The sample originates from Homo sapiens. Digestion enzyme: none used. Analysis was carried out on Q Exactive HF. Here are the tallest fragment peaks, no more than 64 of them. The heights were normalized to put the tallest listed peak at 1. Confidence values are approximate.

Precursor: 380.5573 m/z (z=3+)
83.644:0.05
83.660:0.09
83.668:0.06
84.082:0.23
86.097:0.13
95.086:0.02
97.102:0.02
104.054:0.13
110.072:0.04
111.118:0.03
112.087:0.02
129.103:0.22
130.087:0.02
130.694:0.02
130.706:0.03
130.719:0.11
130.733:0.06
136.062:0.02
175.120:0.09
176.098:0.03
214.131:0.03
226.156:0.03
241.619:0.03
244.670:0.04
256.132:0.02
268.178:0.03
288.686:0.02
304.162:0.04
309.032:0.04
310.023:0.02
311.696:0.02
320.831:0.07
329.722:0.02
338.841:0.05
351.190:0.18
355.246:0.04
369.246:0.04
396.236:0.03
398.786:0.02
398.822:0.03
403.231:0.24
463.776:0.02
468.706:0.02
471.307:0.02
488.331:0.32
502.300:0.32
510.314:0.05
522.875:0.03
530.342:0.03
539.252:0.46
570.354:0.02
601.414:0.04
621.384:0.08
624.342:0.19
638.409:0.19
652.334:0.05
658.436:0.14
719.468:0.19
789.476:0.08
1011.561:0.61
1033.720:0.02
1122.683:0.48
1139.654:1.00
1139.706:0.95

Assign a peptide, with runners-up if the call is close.
GRHMGIGKRK
Probability correct: 99%

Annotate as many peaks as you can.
{"y4": 488.331, "y4 2+": 244.670, "y5": 601.414, "y6": 658.436, "y6 2+": 329.722, "y7": 789.476, "y8 2+": 463.776, "b2": 214.131, "b3": 351.190, "b3 2+": 176.098, "b4 2+": 241.619, "b5": 539.252, "b6": 652.334, "y1-H2O": 129.103, "y1-NH3": 130.087, "y4-NH3": 471.307, "a6": 624.342, "precursor": 1139.654, "K-NH3 immonium": 84.082, "L/I immonium": 86.097, "M immonium": 104.054, "H immonium": 110.072, "R-NH3 immonium": 112.087}

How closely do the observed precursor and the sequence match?
theoretical_mz=380.5575; error=-0.4 ppm.

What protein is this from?
Large ribosomal subunit protein eL19 (RPL19, P84098), residues 73 to 82.